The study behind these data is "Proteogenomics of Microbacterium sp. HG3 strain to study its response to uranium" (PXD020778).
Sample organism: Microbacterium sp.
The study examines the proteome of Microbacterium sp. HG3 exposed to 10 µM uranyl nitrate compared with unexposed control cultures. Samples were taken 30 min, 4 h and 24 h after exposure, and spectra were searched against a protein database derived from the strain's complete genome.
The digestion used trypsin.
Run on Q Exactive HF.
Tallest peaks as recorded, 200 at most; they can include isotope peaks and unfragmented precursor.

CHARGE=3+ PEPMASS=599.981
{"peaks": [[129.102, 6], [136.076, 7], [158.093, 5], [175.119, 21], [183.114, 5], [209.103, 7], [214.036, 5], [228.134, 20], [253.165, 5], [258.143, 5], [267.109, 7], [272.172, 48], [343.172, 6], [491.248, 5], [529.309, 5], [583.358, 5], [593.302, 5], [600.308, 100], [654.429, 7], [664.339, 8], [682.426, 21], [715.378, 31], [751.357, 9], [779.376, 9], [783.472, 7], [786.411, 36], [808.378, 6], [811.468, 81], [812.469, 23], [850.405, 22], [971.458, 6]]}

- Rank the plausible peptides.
  LRELAVEHADAAM(ox)LSR, near certain

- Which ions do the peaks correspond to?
  y1 at 175.119; y5 at 593.302; y6 at 664.339; y7 at 779.376; y8 at 850.405; b5 at 583.358; b6 at 682.426; b7 at 811.468; y1-NH3 at 158.093; y5-CH4SO at 529.309; y7-CH4SO at 715.378; y8-CH4SO at 786.411; b2-NH3 at 253.165; a6 at 654.429; a7 at 783.472; int(HA) at 209.103; int(EH) at 267.109; b7 isotope at 812.469

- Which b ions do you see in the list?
  b5, b6 and b7.

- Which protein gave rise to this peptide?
  Adenylosuccinate lyase (purB, A0ACD4BAY7, Microbacterium maritypicum), residues 155 to 170 (not unique: other genes encoding it, 1).

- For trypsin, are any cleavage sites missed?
  Missed after R2; count 1.